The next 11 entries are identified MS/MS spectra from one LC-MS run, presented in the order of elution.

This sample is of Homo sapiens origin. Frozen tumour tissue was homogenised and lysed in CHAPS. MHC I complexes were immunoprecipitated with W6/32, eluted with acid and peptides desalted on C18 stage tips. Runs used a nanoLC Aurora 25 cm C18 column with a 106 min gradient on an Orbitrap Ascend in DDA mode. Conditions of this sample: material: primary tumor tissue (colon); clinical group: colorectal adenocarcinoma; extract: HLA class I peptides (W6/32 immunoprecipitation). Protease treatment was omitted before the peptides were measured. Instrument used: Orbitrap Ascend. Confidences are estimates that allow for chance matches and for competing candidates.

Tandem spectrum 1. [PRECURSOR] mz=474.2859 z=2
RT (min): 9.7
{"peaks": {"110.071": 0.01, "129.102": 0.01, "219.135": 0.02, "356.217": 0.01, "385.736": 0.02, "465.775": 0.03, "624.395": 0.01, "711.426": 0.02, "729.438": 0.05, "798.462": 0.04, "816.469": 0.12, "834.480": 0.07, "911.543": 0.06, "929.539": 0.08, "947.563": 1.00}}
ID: KRKAGTSSL
Estimated probability: 0.90
PTMs: none; Molecular formula: C39H74N14O13; Calculated mass: 946.5560 Da; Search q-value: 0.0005; Organism: Homo sapiens
Fragment matches:
ion	m/z
y2	219.135
b7	729.438
b8	816.469
b6-H2O	624.395
b7-H2O	711.426
b7-H2O++	356.217
b8-H2O	798.462
p-NH3++	465.775
p	947.563

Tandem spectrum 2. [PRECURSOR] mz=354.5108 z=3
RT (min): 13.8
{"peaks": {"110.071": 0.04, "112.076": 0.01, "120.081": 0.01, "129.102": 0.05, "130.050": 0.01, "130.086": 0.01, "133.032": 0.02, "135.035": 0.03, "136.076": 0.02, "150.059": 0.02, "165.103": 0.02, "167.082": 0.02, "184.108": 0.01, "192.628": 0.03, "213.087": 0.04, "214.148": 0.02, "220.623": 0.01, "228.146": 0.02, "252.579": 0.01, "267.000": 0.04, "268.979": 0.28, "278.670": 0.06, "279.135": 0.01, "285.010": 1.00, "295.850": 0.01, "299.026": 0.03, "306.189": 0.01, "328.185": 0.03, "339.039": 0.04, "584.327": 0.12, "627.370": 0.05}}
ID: RARAEAEQM
Estimated probability: 0.90
PTMs: none; Molecular formula: C41H72N16O15S; Calculated mass: 1060.5084 Da; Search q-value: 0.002; Organism: Homo sapiens
Fragment matches:
ion	m/z
y1	150.059
b2	228.146
b3++	192.628
b5	584.327
b6++	328.185

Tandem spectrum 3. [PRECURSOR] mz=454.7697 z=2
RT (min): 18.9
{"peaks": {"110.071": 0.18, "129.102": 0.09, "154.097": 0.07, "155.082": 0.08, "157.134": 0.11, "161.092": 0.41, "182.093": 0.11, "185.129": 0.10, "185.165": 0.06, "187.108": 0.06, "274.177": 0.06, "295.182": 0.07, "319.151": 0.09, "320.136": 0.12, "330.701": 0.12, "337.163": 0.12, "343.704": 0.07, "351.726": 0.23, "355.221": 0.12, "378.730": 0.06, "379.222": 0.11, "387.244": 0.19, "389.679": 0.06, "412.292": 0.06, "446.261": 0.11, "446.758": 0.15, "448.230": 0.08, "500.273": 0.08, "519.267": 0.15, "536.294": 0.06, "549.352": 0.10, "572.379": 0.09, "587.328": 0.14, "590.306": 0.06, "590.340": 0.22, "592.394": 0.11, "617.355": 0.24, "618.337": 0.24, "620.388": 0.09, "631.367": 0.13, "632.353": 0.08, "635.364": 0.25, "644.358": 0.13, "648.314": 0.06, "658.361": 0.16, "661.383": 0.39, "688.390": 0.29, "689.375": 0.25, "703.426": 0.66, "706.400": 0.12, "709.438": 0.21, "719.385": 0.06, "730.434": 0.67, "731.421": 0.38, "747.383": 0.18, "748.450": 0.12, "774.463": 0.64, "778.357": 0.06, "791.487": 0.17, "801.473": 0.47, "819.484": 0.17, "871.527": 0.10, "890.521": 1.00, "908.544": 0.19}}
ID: QAHKAVLAA
Estimated probability: 0.99
PTMs: none; Molecular formula: C40H69N13O11; Calculated mass: 907.5240 Da; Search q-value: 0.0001; Organism: Homo sapiens
Fragment matches:
ion	m/z
y2	161.092
y3	274.177
y6	572.379
y7	709.438
y7++	355.221
b3	337.163
b5	536.294
b6	635.364
b7	748.450
b8	819.484
b2-H2O	182.093
b3-H2O	319.151
b3-NH3	320.136
b4-NH3	448.230
b5-NH3	519.267
b6-H2O	617.355
b6-NH3	618.337
b7-H2O	730.434
b7-NH3	731.421
b8-H2O	801.473
a8	791.487
p-NH3++	446.261
int KAVL	412.292
immonium H	110.071

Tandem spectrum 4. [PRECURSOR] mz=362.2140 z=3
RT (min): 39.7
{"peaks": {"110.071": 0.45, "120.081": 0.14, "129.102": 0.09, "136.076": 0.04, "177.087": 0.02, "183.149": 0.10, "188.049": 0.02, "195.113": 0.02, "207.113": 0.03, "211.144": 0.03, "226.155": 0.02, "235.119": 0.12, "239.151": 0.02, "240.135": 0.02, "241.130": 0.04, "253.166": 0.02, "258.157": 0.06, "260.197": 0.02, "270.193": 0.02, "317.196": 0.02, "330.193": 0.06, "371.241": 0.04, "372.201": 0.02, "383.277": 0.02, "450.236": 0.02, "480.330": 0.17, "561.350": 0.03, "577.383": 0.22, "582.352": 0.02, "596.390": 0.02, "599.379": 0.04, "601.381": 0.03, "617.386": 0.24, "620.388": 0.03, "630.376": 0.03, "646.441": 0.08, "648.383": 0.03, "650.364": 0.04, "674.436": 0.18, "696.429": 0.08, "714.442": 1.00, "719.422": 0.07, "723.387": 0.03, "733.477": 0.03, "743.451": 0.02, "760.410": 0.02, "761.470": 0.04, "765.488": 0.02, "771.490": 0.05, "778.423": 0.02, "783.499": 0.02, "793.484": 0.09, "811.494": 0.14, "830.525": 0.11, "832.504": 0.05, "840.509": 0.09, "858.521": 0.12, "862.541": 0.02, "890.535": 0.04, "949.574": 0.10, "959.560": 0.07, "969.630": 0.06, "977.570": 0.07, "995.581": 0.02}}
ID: HPLLRPPPSA
Estimated probability: 0.99
PTMs: none; Molecular formula: C50H81N15O12; Calculated mass: 1083.6189 Da; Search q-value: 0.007; Organism: Homo sapiens
Fragment matches:
ion	m/z
y2	177.087
b2	235.119
b5	617.386
b6	714.442
b7	811.494
b9	995.581
y5-H2O	450.236
y7-H2O	719.422
y8-H2O	832.504
b3-H2O	330.193
b5-H2O	599.379
b6-H2O	696.429
b7-H2O	793.484
b8-H2O	890.535
b9-H2O	977.570
a7	783.499
int PL-CO	183.149
int PP	195.113
int PL	211.144
int LR	270.193
int LLR	383.277
int PLLR	480.330
int PLLRP	577.383
int PLLRPP	674.436
immonium H	110.071

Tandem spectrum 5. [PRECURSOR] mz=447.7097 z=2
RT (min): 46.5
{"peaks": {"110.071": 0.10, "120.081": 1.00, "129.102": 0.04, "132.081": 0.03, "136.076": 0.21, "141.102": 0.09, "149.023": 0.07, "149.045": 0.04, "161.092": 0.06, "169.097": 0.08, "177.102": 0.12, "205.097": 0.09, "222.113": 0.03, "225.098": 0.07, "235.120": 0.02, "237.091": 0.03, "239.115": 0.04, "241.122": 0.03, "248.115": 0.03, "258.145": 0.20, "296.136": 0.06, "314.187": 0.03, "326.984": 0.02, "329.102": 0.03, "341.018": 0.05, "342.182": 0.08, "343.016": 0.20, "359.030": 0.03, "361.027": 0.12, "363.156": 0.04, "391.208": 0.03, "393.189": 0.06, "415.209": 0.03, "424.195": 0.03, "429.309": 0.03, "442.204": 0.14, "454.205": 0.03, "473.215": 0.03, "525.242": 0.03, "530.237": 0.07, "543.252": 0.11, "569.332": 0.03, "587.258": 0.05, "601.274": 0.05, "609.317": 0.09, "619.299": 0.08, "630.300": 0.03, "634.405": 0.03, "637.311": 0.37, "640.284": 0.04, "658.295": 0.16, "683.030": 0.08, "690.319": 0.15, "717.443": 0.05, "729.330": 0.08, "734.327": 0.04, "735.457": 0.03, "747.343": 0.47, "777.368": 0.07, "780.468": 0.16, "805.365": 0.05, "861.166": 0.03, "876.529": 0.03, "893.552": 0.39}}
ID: FGFTHSGAA
Estimated probability: 0.99
PTMs: none; Molecular formula: C41H55N11O12; Calculated mass: 893.4032 Da; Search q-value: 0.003; Organism: Homo sapiens
Fragment matches:
ion	m/z
y2	161.092
y5	442.204
y6	543.252
y7	690.319
y8	747.343
b2	205.097
b7	734.327
b8	805.365
y5-H2O	424.195
y6-H2O	525.242
y8-H2O	729.330
a2	177.102
a8	777.368
int FTHS	473.215
immonium H	110.071
immonium F	120.081

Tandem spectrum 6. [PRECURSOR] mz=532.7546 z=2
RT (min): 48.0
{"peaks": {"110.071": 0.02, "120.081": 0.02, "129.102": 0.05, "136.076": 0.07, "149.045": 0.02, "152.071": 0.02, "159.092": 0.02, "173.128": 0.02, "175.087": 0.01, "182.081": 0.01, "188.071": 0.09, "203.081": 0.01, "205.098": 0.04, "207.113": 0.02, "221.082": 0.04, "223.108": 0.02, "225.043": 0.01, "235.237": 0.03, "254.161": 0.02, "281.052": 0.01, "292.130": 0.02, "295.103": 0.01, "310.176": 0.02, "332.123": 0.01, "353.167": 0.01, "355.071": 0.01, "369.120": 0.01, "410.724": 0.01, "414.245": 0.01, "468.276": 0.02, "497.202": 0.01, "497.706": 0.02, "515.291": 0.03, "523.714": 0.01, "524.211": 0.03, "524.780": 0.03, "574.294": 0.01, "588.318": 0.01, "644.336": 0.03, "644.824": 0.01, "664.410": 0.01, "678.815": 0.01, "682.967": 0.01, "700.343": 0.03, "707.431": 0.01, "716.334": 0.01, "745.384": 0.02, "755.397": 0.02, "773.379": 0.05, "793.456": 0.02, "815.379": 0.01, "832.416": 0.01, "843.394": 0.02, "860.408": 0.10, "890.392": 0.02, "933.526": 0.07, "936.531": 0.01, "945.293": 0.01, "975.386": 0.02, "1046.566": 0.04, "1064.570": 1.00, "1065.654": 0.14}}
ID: RASVTEESW
Estimated probability: 0.90
PTMs: none; Molecular formula: C45H69N13O17; Calculated mass: 1063.4934 Da; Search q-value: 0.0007; Organism: Homo sapiens
Fragment matches:
ion	m/z
y1	205.098
y2	292.130
b4	414.245
b5	515.291
b6	644.336
b7	773.379
b8	860.408
y8-H2O	890.392
b8-NH3	843.394
a7	745.384
a8	832.416
immonium W	159.092

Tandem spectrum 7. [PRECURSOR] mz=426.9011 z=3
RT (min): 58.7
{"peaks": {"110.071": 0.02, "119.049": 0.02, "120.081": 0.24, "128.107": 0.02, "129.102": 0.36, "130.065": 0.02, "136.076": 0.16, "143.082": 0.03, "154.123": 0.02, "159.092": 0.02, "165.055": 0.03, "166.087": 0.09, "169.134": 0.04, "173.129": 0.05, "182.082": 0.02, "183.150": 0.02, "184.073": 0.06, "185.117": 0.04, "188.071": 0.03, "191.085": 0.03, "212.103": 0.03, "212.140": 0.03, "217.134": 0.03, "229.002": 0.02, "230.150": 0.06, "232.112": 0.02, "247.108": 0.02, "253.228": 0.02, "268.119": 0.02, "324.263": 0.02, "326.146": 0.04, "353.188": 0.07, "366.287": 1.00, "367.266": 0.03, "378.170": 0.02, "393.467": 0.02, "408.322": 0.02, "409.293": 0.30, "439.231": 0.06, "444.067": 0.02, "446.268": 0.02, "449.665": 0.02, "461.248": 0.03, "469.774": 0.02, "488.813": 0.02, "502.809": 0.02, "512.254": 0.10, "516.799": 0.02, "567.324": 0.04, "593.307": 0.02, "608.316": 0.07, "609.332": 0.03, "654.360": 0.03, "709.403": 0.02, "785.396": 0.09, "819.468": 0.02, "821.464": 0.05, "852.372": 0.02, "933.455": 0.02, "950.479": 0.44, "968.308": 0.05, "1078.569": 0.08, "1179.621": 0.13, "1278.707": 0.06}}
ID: VTKPNNIKSMF
Estimated probability: 0.99
PTMs: none; Molecular formula: C57H95N15O16S; Calculated mass: 1277.6802 Da; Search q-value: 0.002; Organism: Homo sapiens
Fragment matches:
ion	m/z
y1	166.087
y4	512.254
y8	950.479
y9	1078.569
y10	1179.621
b6	654.360
y5-NH3	608.316
y8-NH3	933.455
a2	173.129
int PNN	326.146
int PNNI	439.231
int PNNIK	567.324
immonium F	120.081

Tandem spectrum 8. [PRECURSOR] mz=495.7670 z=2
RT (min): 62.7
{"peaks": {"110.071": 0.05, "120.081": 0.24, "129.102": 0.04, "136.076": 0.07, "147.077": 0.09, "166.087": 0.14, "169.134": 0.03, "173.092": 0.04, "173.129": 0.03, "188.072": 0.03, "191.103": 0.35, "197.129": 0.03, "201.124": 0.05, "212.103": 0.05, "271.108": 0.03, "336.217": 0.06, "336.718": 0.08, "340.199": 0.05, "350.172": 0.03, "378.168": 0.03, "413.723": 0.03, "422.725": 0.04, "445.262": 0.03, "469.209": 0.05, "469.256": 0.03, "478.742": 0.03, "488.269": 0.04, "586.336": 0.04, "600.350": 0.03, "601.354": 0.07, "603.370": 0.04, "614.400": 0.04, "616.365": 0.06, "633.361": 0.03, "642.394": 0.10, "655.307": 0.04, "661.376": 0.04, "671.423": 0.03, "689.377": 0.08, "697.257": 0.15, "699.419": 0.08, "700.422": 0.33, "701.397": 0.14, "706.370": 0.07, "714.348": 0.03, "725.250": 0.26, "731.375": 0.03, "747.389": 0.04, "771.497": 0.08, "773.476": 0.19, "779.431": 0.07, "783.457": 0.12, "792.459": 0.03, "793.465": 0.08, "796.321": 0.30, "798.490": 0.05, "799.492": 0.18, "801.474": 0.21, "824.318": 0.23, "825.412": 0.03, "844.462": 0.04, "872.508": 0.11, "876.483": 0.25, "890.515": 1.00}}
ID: NPYKIDIGA
Estimated probability: 0.90
PTMs: none; Molecular formula: C45H71N11O14; Calculated mass: 989.5182 Da; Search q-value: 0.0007; Organism: Homo sapiens
Fragment matches:
ion	m/z
y2	147.077
y5	488.269
y6	616.365
y7	779.431
y8	876.483
b2	212.103
b6	731.375
b7	844.462
b7++	422.725
b6-NH3	714.348
b7-H2O++	413.723
immonium Y	136.076
Likely interfering peptide: VPNKFLVTA, charge 2, m/z 494.80; its peaks: y2 191.103, b2 197.129, b5 586.336, b6 699.419, y7 792.459, b7 798.490

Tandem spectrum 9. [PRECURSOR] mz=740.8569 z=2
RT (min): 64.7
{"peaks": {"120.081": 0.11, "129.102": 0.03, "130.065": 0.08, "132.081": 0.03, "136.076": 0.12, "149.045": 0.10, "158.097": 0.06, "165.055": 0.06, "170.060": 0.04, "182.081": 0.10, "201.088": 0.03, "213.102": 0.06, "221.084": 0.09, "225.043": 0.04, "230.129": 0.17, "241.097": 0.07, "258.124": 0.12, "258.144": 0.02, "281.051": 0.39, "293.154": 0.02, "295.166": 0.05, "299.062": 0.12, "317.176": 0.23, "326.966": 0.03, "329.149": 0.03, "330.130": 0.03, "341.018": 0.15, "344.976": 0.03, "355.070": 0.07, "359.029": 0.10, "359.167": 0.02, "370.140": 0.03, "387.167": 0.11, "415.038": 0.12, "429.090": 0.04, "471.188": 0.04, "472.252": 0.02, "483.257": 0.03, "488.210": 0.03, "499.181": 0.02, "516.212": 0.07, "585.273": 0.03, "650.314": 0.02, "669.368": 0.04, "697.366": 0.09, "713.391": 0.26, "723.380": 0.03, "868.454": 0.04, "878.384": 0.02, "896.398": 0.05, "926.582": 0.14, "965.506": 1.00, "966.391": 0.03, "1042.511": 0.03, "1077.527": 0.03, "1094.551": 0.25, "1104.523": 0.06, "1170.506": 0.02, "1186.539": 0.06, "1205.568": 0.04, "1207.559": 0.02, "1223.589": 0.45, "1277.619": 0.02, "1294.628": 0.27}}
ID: WAEEPTNRTTLY
Estimated probability: 0.99
PTMs: none; Molecular formula: C66H97N17O22; Calculated mass: 1479.6994 Da; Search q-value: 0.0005; Organism: Homo sapiens
Fragment matches:
ion	m/z
y1	182.081
y2	295.166
y7	868.454
y8	965.506
y8++	483.257
y9	1094.551
y10	1223.589
y11	1294.628
b2	258.124
b3	387.167
b4	516.212
y9-NH3	1077.527
a2	230.129
a3	359.167
int AE	201.088
int AEE	330.130
immonium Y	136.076

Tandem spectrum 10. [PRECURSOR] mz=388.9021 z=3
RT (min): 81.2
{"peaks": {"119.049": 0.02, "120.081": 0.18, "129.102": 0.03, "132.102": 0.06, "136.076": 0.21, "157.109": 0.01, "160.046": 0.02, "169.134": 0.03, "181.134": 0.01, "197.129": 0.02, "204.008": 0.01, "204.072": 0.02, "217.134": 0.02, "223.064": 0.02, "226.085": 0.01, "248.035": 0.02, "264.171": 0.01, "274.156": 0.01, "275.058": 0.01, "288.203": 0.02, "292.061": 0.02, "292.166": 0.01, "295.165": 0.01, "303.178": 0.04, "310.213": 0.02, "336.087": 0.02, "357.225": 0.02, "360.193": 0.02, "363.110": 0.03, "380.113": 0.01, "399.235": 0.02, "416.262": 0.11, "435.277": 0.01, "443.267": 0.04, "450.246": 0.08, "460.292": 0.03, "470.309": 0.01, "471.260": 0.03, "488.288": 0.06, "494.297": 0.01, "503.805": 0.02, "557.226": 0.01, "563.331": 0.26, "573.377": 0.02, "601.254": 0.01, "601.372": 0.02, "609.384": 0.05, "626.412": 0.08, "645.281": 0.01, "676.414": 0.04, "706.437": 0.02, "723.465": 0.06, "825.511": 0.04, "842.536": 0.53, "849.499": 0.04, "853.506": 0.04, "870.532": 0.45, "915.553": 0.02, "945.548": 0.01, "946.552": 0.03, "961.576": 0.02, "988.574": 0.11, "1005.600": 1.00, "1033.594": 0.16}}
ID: RTVIRPFYL
Estimated probability: 0.99
PTMs: none; Molecular formula: C56H89N15O12; Calculated mass: 1163.6815 Da; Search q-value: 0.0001; Organism: Homo sapiens
Fragment matches:
ion	m/z
y1	132.102
y2	295.165
b3	357.225
b4	470.309
b5	626.412
b6	723.465
b7	870.532
b8	1033.594
b5-NH3	609.384
b6-NH3	706.437
b7-NH3	853.506
a7	842.536
a8	1005.600
immonium F	120.081
immonium Y	136.076

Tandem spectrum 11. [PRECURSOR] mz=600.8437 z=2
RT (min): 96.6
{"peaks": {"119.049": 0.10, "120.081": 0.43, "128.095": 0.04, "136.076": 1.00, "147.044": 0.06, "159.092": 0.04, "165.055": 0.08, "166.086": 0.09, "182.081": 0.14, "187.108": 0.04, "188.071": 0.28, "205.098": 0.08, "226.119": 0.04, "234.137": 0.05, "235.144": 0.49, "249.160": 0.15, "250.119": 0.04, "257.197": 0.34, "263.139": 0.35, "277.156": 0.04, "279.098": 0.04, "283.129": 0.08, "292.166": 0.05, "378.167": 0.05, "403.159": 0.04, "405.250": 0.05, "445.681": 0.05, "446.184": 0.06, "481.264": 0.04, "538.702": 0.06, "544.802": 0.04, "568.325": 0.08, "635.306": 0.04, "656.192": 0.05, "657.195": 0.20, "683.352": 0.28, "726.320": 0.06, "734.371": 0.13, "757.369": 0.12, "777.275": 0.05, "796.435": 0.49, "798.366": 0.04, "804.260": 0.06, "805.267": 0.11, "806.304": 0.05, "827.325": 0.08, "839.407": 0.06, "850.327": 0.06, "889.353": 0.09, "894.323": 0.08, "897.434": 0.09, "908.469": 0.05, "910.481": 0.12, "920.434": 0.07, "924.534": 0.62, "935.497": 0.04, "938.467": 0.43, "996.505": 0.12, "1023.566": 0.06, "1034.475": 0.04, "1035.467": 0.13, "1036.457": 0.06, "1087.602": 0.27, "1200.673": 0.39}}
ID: IYKIDFVRF
Estimated probability: 0.99
PTMs: none; Molecular formula: C60H89N13O13; Calculated mass: 1199.6703 Da; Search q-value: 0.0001; Organism: Homo sapiens
Fragment matches:
ion	m/z
y1	166.086
y4	568.325
y5	683.352
y6	796.435
y7	924.534
y8	1087.602
b2	277.156
b3	405.250
a2	249.160
p	1200.673
immonium F	120.081
immonium Y	136.076